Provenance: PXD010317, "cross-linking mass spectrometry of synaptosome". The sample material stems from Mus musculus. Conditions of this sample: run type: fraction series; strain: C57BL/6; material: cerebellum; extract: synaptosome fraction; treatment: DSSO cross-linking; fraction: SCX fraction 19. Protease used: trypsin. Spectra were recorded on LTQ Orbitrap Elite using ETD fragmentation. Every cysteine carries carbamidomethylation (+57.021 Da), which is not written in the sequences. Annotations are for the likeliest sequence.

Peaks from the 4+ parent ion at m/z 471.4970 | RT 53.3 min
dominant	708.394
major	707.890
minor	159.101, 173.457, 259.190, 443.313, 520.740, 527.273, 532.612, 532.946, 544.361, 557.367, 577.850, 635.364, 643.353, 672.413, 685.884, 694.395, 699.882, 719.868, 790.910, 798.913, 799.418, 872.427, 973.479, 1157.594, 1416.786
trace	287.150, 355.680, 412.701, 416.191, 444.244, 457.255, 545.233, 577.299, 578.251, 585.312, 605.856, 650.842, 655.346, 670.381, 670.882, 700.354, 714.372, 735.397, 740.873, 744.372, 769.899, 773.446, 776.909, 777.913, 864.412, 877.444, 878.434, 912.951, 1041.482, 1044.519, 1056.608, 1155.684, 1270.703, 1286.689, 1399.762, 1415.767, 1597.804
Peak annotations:
1155.684 y10
457.255 z4
585.312 z5 +Q
605.856 z11^2+
670.381 z12^2+ +E
416.191 c4
545.233 c5 +E
714.372 c13^2+
877.444 c16^2+ +TPQ
670.882 z12^2+ isotope
Possible peptides:
1) SSSHEEAITALRQTPQK	high
Modified residues: none | Chemical formula: C78H131N25O29 | Share of listed intensity explained: 7% | Cleavages seen: 6 of 16 | From protein: InaD-like protein (Patj, Q63ZW7) | Position in protein: 1530-1546 | Protein's organism: Mus musculus | Neutral mass: 1881.959 Da | Residues the ladder does not order: S1-H4, A7-R12, T14-Q16